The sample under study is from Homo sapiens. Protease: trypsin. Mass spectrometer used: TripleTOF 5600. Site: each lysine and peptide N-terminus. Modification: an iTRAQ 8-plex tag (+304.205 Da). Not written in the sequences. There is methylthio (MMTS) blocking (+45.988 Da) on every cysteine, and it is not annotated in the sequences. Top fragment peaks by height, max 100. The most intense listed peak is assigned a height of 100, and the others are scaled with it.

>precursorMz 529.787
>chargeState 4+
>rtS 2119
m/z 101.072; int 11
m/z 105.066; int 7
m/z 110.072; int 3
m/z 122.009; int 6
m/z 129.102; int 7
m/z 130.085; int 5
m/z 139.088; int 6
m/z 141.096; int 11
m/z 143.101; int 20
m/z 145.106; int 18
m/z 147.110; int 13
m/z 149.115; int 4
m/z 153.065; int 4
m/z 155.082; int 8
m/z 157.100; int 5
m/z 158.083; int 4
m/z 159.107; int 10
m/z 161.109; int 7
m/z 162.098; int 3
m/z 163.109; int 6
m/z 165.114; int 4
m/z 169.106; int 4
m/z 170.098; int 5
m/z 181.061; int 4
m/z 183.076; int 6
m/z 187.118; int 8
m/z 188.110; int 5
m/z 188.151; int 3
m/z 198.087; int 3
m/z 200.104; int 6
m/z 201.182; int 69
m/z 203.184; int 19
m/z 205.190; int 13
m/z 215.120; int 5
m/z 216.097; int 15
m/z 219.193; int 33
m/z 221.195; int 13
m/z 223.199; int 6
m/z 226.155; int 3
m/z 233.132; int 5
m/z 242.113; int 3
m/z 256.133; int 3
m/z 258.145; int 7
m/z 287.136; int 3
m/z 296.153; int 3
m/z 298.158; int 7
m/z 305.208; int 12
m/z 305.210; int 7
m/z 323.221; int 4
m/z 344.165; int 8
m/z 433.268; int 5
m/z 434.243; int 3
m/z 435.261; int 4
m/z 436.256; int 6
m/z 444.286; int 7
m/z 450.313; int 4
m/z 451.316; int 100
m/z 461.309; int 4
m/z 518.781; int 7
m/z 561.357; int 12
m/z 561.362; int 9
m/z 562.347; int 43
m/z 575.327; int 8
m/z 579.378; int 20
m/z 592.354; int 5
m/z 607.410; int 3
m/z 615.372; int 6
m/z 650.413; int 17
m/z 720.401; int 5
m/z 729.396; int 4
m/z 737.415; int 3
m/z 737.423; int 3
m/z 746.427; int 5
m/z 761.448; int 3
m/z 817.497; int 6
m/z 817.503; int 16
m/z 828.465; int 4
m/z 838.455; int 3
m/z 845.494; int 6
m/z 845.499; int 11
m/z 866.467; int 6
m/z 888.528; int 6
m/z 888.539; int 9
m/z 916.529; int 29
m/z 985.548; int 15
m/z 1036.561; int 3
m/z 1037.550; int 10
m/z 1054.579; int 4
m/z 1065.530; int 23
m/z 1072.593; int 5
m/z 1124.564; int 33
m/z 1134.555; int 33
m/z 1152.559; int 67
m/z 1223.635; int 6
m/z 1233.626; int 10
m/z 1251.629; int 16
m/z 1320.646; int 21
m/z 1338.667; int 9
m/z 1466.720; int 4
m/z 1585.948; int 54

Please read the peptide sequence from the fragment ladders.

Given a precursor m/z of 529.787 and a charge of 4+, the neutral mass equals 2115.119 Da.

y ladder, read from the C-terminal end, beginning with water plus a proton (19.018):
y1 451.316: +432.298 = K(+304.21)
y2 579.378: +128.062 = Q
y3 650.413: +71.035 = A
Subtracting the last y ion from MH+: 1465.71 = a gap, not read here

Stepping through the b ions from the N-terminus, beginning from a proton (1.007):
b1 436.256: +435.249 = M with the terminal +304.21
b2 592.354: +156.098 = R
b4 746.427: +154.073 = a gap that may be G + P (this step gives no order)
b5 845.499: +99.072 = V
b6 916.529: +71.030 = A
b7 1065.530: +149.001 = C(+45.99)
b8 1152.559: +87.029 = S
b9 1251.629: +99.070 = V
b10 1338.667: +87.038 = S
b11 1466.720: +128.053 = Q
Remainder from the last b ion to MH+ minus water: 631.40 = a gap, not read here

The steps fix MR{154.073}VACSVSQAQK, where a mass stands for residues that they leave open.

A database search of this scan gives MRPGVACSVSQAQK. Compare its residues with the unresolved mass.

154.073 = PG (calculated 154.074)
Whole peptide: calculated 2115.121 Da, measured 2115.119.

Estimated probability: 99%
Matched peaks:
| m/z | ion |
|---|---|
| 451.316 | y(1) +K |
| 579.378 | y(2) +Q |
| 650.413 | y(3) +A |
| 436.256 | b(1) +M |
| 592.354 | b(2) +R |
| 746.427 | b(4) +PG |
| 845.499 | b(5) +V |
| 916.529 | b(6) +A |
| 1065.530 | b(7) +C |
| 1152.559 | b(8) +S |
| 1251.629 | b(9) +V |
| 1338.667 | b(10) +S |
| 1466.720 | b(11) +Q |
| 561.362 | y(2)-18 |
| 562.347 | y(2)-17 |
| 761.448 | y(4)-17 |
| 575.327 | b(2)-17 |
| 729.396 | b(4)-17 |
| 828.465 | b(5)-17 |
| 1134.555 | b(8)-18 |
| 1233.626 | b(9)-18 |
| 1320.646 | b(10)-18 |
| 817.503 | a(5) |
| 888.539 | a(6) |
| 1124.564 | a(8) |
| 1223.635 | a(9) |
| 287.136 | int(SQA) |
| 101.072 | Q immonium |
| 305.210 | intact tag |